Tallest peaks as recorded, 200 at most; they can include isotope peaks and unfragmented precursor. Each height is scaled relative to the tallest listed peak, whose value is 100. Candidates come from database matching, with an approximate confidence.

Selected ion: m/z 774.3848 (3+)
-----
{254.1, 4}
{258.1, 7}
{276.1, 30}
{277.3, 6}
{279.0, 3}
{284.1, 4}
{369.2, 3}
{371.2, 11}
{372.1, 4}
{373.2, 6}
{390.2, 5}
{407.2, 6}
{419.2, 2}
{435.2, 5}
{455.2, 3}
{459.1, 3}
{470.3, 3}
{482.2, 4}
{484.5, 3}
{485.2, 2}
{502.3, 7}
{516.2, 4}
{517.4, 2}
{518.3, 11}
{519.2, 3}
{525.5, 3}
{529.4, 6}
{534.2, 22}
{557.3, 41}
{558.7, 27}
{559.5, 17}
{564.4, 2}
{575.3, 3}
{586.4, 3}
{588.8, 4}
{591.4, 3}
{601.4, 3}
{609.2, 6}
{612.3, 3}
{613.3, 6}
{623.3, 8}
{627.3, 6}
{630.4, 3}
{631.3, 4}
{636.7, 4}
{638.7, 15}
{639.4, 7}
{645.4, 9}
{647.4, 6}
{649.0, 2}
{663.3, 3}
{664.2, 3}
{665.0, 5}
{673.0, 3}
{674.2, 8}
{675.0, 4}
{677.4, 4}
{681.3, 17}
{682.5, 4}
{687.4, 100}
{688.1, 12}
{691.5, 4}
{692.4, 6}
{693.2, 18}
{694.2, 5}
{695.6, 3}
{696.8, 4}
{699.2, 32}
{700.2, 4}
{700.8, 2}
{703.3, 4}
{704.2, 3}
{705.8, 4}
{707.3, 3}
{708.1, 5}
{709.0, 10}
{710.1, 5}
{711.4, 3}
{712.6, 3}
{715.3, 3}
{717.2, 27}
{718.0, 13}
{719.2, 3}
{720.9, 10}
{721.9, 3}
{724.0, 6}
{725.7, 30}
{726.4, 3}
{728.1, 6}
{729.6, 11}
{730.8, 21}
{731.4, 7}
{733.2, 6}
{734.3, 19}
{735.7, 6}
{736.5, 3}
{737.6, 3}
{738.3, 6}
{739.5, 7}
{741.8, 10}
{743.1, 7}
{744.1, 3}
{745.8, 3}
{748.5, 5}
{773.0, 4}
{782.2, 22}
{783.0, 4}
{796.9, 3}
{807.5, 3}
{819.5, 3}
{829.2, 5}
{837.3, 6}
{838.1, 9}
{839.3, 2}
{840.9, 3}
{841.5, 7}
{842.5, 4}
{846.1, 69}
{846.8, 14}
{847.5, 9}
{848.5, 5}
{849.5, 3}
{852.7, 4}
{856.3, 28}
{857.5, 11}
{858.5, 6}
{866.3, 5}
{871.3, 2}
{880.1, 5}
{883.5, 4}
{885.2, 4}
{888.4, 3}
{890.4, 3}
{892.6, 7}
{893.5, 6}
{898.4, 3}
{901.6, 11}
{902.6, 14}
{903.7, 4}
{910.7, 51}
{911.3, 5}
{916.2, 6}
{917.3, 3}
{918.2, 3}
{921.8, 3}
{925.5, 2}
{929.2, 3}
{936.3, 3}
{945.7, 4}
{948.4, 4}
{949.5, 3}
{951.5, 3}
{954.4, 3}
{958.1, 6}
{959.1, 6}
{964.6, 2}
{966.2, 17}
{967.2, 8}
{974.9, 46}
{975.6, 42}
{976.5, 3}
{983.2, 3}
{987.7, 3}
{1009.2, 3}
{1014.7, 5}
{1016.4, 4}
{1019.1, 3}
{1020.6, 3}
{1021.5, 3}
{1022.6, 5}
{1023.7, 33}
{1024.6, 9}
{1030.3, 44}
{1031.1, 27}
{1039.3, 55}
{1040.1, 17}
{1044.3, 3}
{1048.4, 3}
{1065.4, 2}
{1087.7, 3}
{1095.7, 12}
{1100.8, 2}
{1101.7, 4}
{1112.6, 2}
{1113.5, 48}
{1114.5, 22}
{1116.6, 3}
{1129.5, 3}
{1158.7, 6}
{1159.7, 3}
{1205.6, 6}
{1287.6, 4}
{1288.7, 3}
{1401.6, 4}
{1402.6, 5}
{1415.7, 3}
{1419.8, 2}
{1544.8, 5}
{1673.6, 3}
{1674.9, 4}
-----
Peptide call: MIQEEKESTELRAEEIETR (prob. 99%)
Modified residues: none; Elemental formula: C95H161N27O38S; Matched intensity: 28%; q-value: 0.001; Measured neutral mass: 2320.133 Da
Interpreted peaks:
| m/z | ion |
|---|---|
| 276.1 | y2 |
| 373.2 | b3 |
| 518.3 | y4 |
| 519.2 | y4 isotope |
| 631.3 | b5 |
| 647.4 | y5 |
| 674.2 | y11^2 |
| 693.2 | y17^3 |
| 717.2 | y12^2 |
| 730.8 | y18^3 |
| 782.2 | y13^2 |
| 838.1 | b14^2 |
| 846.1 | y14^2 |
| 847.5 | y7 |
| 848.5 | y7 isotope |
| 888.4 | b7 |
| 901.6 | y15-18^2 |
| 902.6 | b15^2 |
| 910.7 | y15^2 |
| 974.9 | y16^2 |
| 1023.7 | b17^2 |
| 1039.3 | y17^2 |
| 1095.7 | y18^2 |
| 1116.6 | y9 |
| 1205.6 | b10 |
| 1674.9 | b14 |

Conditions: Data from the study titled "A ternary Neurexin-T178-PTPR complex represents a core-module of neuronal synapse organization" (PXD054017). Species in the dataset: Mus musculus and Rattus norvegicus. Experimental condition: material: brain membrane fraction; genotype: NRX3 knockout; treatment: affinity purification with anti-NRX3; method: Orbitrap Elite, CID top10. Protein digestion was performed with trypsin. Peptides were fragmented with CID. Fragments were measured at unit resolution, so match them within 0.5 m/z.